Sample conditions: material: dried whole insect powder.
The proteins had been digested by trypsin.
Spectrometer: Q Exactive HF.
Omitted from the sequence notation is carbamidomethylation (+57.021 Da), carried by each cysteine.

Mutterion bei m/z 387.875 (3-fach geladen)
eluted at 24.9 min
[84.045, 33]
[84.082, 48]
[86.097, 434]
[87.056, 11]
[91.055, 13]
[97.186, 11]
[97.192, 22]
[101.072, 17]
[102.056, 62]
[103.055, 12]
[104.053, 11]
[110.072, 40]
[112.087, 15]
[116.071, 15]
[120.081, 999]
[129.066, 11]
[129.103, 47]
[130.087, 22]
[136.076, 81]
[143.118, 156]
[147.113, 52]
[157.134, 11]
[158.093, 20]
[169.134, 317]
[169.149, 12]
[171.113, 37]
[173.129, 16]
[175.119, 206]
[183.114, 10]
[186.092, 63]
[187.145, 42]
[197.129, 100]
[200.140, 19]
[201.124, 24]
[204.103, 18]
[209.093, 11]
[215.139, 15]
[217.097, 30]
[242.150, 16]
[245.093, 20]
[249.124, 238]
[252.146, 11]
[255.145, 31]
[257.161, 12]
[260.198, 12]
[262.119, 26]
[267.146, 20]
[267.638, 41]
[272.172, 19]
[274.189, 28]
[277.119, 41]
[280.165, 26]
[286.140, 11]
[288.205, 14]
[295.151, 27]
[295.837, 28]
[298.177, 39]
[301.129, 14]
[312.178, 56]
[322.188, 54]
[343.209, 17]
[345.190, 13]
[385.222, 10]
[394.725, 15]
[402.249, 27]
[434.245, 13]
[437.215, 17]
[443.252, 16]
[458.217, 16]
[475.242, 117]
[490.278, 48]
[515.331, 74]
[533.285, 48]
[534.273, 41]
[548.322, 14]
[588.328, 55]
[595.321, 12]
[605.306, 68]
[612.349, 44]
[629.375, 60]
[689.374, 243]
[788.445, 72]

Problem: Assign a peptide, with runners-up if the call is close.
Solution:
  FEPVTIYHR [high]

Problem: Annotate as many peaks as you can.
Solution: {"imm F": 120.081, "imm L/I": 86.097, "int PV-CO": 169.134, "y5": 689.374, "a2": 249.124, "y1": 175.119, "y3": 475.242, "int PV": 197.129, "imm Y": 136.076, "y6": 788.445, "imm E": 102.056, "y2": 312.178, "y4": 588.328, "int TI-CO": 187.145, "b2": 277.119, "imm H": 110.072, "int PVT": 298.177, "imm E-H2O": 84.045, "y7(3+)": 295.837, "y2-NH3": 295.151, "int PVT-H2O": 280.165, "int VT": 201.124, "y1-NH3": 158.093, "int VT-CO": 173.129, "y7(2+)": 443.252, "y3-NH3": 458.217, "int TI": 215.139, "imm R-NH3": 112.087, "y6(2+)": 394.725, "int YH": 301.129, "y7-H2O(2+)": 434.245, "y5(2+)": 345.190, "int VT-H2O": 183.114}